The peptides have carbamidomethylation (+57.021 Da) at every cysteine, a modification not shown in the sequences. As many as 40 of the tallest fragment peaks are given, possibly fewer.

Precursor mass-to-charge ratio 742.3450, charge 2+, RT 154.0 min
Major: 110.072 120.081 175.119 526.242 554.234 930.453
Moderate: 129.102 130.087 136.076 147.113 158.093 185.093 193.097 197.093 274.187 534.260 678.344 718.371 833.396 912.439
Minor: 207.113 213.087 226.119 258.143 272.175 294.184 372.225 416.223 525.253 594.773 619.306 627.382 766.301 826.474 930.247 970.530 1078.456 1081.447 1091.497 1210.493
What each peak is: H immonium at 110.072 | F immonium at 120.081 | y1-NH3 at 158.093 | y1 at 175.119 | internal-PD-CO at 185.093 | internal-PD at 213.087 | y2 at 274.187 | y9-H2O 2+ at 525.253 | a5 at 526.242 | y9 2+ at 534.260 | b5 at 554.234 | y5 at 619.306 | y6 at 718.371 | b7 at 766.301 | y7 at 833.396 | y8-H2O at 912.439 | y8 at 930.453 | b10 at 1081.447 | b11 at 1210.493
Peptide: [Gln->pyro-Glu]-QASFHPDVSEEVR
Confidence: secure
Modified residues: cyclisation to pyroglutamate on the N-terminus
Calculated monoisotopic mass: 1482.6739 Da
Mass error: +1.0 ppm
Explained intensity: 78%
Cleavages seen: 8 of 12
Protein's organism: Felis catus

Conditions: The biological source of the sample is Felis catus. Resource study building a PeptideAtlas of the domestic cat proteome from immortalized feline cell lines, several tissues and serum using DDA proteomics. Tissues come from a single healthy cat, acquired as technical replicate runs; the aim is identification coverage, not comparison between groups. Conditions of this sample: material: brain tissue; health: healthy. Enzymatic digestion was performed using trypsin. The measurements used Q Exactive HF as the mass spectrometer and HCD for fragmentation.